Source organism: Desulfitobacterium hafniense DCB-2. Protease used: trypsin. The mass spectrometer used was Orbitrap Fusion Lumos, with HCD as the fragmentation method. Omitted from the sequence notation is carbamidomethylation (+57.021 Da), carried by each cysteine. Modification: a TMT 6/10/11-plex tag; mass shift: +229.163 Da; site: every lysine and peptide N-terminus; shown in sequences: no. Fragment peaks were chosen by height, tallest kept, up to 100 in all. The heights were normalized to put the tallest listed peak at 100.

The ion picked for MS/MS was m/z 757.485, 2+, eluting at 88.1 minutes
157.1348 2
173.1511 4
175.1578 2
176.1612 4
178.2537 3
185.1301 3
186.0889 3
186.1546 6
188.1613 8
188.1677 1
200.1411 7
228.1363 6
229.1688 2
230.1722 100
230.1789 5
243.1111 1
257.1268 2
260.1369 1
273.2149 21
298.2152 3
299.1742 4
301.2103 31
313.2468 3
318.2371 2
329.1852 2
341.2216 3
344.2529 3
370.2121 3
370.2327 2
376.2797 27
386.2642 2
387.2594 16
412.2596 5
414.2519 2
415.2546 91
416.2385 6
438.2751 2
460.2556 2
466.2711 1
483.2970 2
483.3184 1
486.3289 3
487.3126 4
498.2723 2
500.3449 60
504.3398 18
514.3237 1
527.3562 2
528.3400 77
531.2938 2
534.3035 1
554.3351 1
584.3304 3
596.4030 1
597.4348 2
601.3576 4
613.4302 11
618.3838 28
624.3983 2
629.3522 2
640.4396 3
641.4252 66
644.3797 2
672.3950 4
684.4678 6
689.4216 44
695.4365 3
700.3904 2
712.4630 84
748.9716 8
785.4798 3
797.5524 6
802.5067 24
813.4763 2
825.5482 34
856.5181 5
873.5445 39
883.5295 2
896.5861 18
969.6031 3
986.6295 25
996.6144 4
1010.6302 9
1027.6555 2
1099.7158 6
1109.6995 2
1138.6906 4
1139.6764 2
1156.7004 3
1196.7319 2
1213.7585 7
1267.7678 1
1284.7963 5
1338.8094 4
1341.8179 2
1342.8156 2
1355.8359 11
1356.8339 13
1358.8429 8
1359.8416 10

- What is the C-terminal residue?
  Lysine (K).

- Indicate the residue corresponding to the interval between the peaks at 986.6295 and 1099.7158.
  A residue mass of 113.0841, that of leucine or isoleucine (L/I), matches the observed gap of 113.0863.

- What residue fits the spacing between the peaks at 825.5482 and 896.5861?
  The separation is 71.0379, consistent with alanine (A) at residue mass 71.0371.

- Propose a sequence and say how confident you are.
  1. ANIIAIANQK	99%

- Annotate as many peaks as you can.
  m/z 157.1348: IA-28 internal
m/z 185.1301: IA internal
m/z 186.0889: AN internal
m/z 200.1411: NI-28 internal
m/z 228.1363: NI internal
m/z 230.1722: cleaved tag
m/z 243.1111: NQ internal
m/z 273.2149: a1
m/z 298.2152: IIA internal
m/z 299.1742: IAN internal
m/z 301.2103: b1
m/z 341.2216: NII internal
m/z 370.2121: AIAN internal
m/z 376.2797: y1
m/z 387.2594: a2
m/z 412.2596: NIIA internal
m/z 415.2546: b2
m/z 486.3289: y2-18
m/z 487.3126: y2-17
m/z 500.3449: a3
m/z 504.3398: y2
m/z 528.3400: b3
m/z 601.3576: y3-17
m/z 613.4302: a4
m/z 618.3838: y3
m/z 624.3983: b4-17
m/z 641.4252: b4
m/z 672.3950: y4-17
m/z 684.4678: a5
m/z 689.4216: y4
m/z 695.4365: b5-17
m/z 712.4630: b5
m/z 748.9716: precursor-17^2+
m/z 785.4798: y5-17
m/z 797.5524: a6
m/z 802.5067: y5
m/z 825.5482: b6
m/z 856.5181: y6-17
m/z 873.5445: y6
m/z 896.5861: b7
m/z 969.6031: y7-17
m/z 986.6295: y7
m/z 1010.6302: b8
m/z 1099.7158: y8
m/z 1138.6906: b9
m/z 1196.7319: y9-17
m/z 1213.7585: y9